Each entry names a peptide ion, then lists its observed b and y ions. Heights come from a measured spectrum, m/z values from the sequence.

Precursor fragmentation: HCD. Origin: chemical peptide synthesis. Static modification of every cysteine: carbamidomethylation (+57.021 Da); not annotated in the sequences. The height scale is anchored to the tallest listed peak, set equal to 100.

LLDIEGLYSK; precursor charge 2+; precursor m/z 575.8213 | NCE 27
147.113 2 y1
227.175 46 b2
234.145 6 y2
342.202 34 b3
397.208 11 y3
405.224 1 y7^2+
455.286 2 b4
462.737 1 y8^2+
510.292 2 y4
519.279 3 y9^2+
567.314 21 y5
584.329 1 b5
641.350 1 b6
696.356 27 y6
754.435 1 b7
809.440 17 y7
924.467 100 y8
1004.530 1 b9
1037.551 14 y9

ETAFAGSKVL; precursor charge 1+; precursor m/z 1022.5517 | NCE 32
231.098 7 b2
231.170 6 y2
302.135 40 b3
359.265 31 y3
446.297 15 y4
449.203 21 b4
503.319 25 y5
520.240 20 b5
574.356 20 y6
577.262 13 b6
664.294 23 b7
721.424 16 y7
792.389 22 b8
891.457 100 b9

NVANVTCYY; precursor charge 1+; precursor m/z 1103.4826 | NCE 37
214.119 100 b2
285.156 65 b3
345.145 7 y2
399.199 17 b4
498.267 8 b5

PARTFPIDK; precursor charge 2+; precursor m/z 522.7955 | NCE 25
147.113 73 y1
169.097 2 b2
262.140 100 y2
287.161 2 b5^2+
325.198 6 b3
335.687 41 b6^2+
375.224 4 y3
392.229 8 b7^2+
426.246 5 b4
438.751 2 y7^2+
449.743 59 b8^2+
472.277 29 y4
474.269 2 y8^2+
573.314 45 b5
619.345 2 y5
670.367 4 b6
720.393 4 y6
783.451 91 b7
876.494 2 y7
898.478 97 b8
947.531 2 y8

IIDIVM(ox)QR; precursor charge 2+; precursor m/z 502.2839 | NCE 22
175.119 1 y1
227.175 50 b2
275.144 1 y4^2+
303.178 3 y2
331.686 1 y5^2+
342.202 21 b3
389.200 2 y6^2+
445.742 8 y7^2+
450.213 10 y3
455.286 6 b4
549.281 24 y4
554.355 2 b5
662.365 12 y5
701.390 1 b6
777.392 100 y6
829.449 1 b7
890.476 7 y7